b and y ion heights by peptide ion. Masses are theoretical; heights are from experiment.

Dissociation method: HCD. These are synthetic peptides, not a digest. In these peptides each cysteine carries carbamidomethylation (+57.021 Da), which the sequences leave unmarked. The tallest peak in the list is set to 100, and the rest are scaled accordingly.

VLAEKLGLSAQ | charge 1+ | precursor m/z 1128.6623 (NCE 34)
147.076	13 "y1"
213.160	90 "b2"
218.114	15 "y2"
284.197	88 "b3"
305.146	6 "y3"
413.239	63 "b4"
418.230	3 "y4"
475.251	3 "y5"
541.334	44 "b5"
588.335	9 "y6"
654.419	100 "b6"
711.440	64 "b7"
716.430	32 "y7"
824.524	27 "b8"
845.473	9 "y8"
911.556	11 "b9"
916.510	9 "y9"
982.593	8 "b10"

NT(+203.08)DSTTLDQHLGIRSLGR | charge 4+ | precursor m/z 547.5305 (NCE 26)
175.119	2 "y1"
379.735	7 "y7²⁺"
436.277	2 "y8²⁺"
489.279	3 "y13³⁺"
504.807	2 "y9²⁺"
522.962	5 "y14³⁺"
551.973	8 "y15³⁺"
568.836	16 "y10²⁺"
590.315	20 "y16³⁺"
626.349	29 "y11²⁺"
682.891	23 "y12²⁺"
733.415	44 "y13²⁺"
783.939	35 "y14²⁺"
827.455	65 "y15²⁺"
884.969	100 "y16²⁺"

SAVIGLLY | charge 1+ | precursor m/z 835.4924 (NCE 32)
159.076	12 "b2"
182.081	2 "y1"
258.145	79 "b3"
295.165	22 "y2"
371.229	20 "b4"
428.250	100 "b5"
541.334	57 "b6"
578.355	3 "y5"
654.419	5 "b7"

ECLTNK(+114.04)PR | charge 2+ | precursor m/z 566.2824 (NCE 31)
175.119	4 "y1"
272.172	48 "y2"
290.081	29 "b2"
365.204	5 "y5²⁺"
403.165	4 "b3"
421.746	4 "y6²⁺"
501.761	5 "y7²⁺"
504.212	1 "b4"
514.310	24 "y3"
628.353	49 "y4"
729.400	100 "y5"
842.484	71 "y6"
860.393	2 "b6"
1002.515	2 "y7"

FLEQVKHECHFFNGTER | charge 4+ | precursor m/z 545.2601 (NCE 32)
175.119	15 "y1"
261.160	27 "b2"
304.162	4 "y2"
390.202	4 "b3"
405.209	4 "y3"
436.877	2 "b10³⁺"
462.231	25 "y4"
478.539	5 "y11³⁺"
485.899	2 "b11³⁺"
504.238	12 "y8²⁺"
518.261	2 "b4"
521.237	5 "y12³⁺"
554.260	7 "y13³⁺"
576.274	59 "y5"
584.254	21 "y9²⁺"
586.282	4 "b9²⁺"
591.944	16 "b14³⁺"
596.946	12 "y14³⁺"
639.960	100 "y15³⁺"
648.775	10 "y10²⁺"
654.811	28 "b10²⁺"
677.655	79 "y16³⁺"
717.304	53 "y11²⁺"
723.342	64 "y6"
728.346	10 "b11²⁺"
781.352	25 "y12²⁺"
830.886	20 "y13²⁺"
870.410	32 "y7"
887.412	4 "b14²⁺"
894.915	7 "y14²⁺"
959.437	2 "y15²⁺"
1007.469	5 "y8"
1167.500	4 "y9"
1296.543	2 "y10"

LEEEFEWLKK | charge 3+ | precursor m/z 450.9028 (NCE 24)
147.113	10 "y1"
243.134	36 "b2"
275.208	10 "y2"
287.689	6 "y4²⁺"
372.177	3 "b3"
388.292	10 "y3"
425.745	11 "y6²⁺"
490.266	11 "y7²⁺"
501.219	6 "b4"
554.787	98 "y8²⁺"
574.371	23 "y4"
619.309	100 "y9²⁺"
648.288	5 "b5"
703.414	11 "y5"
777.330	2 "b6"
850.482	17 "y6"
963.409	2 "b7"
979.525	9 "y7"

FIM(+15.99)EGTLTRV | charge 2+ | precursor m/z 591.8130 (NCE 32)
261.160	41 "b2"
274.187	7 "y2"
375.235	20 "y3"
408.195	26 "b3"
461.737	24 "y8²⁺"
488.319	20 "y4"
518.279	10 "y9²⁺"
533.273	1 "b9²⁺"
537.238	2 "b4"
589.367	23 "y5"
646.388	99 "y6"
775.431	100 "y7"
922.466	97 "y8"
1035.550	3 "y9"

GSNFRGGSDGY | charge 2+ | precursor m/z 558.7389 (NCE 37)
145.061	14 "b2"
182.081	100 "y1"
239.103	44 "y2"
259.104	7 "b3"
354.130	2 "y3"
406.172	3 "b4"
530.228	3 "y10²⁺"
555.205	2 "y6"
562.273	15 "b5"
619.295	6 "b6"
676.316	9 "b7"
711.306	16 "y7"
763.348	10 "b8"
858.374	18 "y8"
878.375	71 "b9"
935.397	34 "b10"
972.417	15 "y9"

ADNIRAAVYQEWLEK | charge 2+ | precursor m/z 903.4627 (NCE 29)
147.113	33 "y1"
276.155	33 "y2"
389.239	22 "y3"
551.786	22 "b10²⁺"
575.319	33 "y4"
616.307	33 "b11²⁺"
704.361	11 "y5"
709.347	22 "b12²⁺"
712.374	11 "b7"
810.431	67 "y13²⁺"
811.442	33 "b8"
974.505	22 "b9"
1102.564	22 "b10"
1231.607	100 "b11"
1417.686	33 "b12"
1530.770	33 "b13"
1659.812	22 "b14"

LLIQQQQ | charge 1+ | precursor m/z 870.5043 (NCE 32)
147.076	52 "y1"
227.175	100 "b2"
275.135	38 "y2"
340.259	32 "b3"
403.194	25 "y3"
468.318	29 "b4"
531.252	18 "y4"
596.377	23 "b5"
644.336	5 "y5"
724.435	13 "b6"

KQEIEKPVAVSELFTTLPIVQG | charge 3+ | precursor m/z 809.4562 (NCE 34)
204.098	100 "y2"
303.166	40 "y3"
378.716	1 "b6²⁺"
386.203	2 "b3"
427.243	10 "b7²⁺"
476.777	7 "b8²⁺"
512.295	19 "b9²⁺"
513.303	49 "y5"
561.830	16 "b10²⁺"
605.346	11 "b11²⁺"
626.387	5 "y6"
628.330	5 "b5"
669.867	30 "b12²⁺"
726.409	42 "b13²⁺"
756.425	32 "b6"
799.943	26 "b14²⁺"
850.467	9 "b15²⁺"
853.478	4 "b7"
900.991	16 "b16²⁺"
952.546	10 "b8"
957.533	23 "b17²⁺"
1006.059	4 "b18²⁺"
1023.583	12 "b9"
1062.601	6 "b19²⁺"
1122.652	11 "b10"
1338.726	4 "b12"

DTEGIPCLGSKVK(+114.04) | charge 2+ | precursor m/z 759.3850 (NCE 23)
217.082	2 "b2"
261.156	5 "y1"
346.124	1 "b3"
360.224	2 "y2"
403.146	24 "b4"
501.774	22 "y8²⁺"
516.230	24 "b5"
575.351	2 "y4"
586.826	2 "y10²⁺"
632.373	7 "y5"
651.348	2 "y11²⁺"
701.872	2 "y12²⁺"
745.457	2 "y6"
773.313	1 "b7"
886.398	2 "b8"
905.487	2 "y7"
1002.540	100 "y8"
1172.646	3 "y10"
1257.614	4 "b12"